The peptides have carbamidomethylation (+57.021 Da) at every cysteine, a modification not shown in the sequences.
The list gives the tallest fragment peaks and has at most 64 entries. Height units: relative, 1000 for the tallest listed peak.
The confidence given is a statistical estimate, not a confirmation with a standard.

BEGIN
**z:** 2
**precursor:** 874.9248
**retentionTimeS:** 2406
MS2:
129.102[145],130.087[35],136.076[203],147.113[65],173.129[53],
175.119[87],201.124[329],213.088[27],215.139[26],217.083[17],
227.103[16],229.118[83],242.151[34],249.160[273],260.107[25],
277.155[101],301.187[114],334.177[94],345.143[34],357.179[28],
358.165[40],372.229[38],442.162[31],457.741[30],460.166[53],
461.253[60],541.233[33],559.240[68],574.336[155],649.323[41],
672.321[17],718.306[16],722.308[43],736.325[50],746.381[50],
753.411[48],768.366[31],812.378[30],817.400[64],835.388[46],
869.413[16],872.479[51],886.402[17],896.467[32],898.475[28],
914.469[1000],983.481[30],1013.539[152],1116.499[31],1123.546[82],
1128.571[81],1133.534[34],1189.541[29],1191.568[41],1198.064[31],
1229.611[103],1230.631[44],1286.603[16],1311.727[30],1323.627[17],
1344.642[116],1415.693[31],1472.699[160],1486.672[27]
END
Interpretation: none found

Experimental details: Digestion was done with trypsin.